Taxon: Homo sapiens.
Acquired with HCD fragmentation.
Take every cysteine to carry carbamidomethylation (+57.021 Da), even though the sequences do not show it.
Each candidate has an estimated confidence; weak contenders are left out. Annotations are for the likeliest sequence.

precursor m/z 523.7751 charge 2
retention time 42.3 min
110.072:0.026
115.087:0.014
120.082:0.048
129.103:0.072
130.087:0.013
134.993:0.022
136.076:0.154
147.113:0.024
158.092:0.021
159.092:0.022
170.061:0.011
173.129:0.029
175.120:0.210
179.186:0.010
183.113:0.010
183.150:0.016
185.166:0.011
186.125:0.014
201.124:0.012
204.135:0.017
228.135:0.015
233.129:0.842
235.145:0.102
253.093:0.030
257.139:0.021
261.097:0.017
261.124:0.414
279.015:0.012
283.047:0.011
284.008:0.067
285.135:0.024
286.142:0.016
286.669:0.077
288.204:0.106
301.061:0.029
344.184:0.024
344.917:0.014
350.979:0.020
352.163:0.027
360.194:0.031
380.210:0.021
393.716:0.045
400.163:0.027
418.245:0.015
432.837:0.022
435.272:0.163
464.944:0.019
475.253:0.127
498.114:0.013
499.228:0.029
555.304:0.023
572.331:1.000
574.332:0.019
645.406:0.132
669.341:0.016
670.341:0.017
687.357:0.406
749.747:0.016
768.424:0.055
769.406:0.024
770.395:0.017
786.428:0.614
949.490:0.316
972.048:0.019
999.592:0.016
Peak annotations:
ion	m/z
y4	572.331
a2	233.129
y6	786.428
b2	261.124
y5	687.357
y7	949.490
y1	175.120
y3	435.272
imm(Y)	136.076
y7++	475.253
y2	288.204
y4++	286.669
y6-H2O	768.424
imm(F)	120.082
y6++	393.716
b3	360.194
internal DH	253.093
internal VDHF	499.228
internal VDH	352.163
internal DHF	400.163
imm(H)	110.072
internal HF	285.135
y6-NH3	769.406
y5++	344.184
y4-NH3	555.304
internal HF-CO	257.139
y1-NH3	158.092
y5-NH3	670.341
y5-H2O	669.341
y3-NH3	418.245
Top candidate: PYVDHFLR (near certain)
Calculated mass: 1045.5345 Da
Matched intensity: 85%
Protein match: Large ribosomal subunit protein uL29m (MRPL47, Q9HD33)
Organism: Homo sapiens
Observed mass: 1045.536 Da
Order taken from the database: none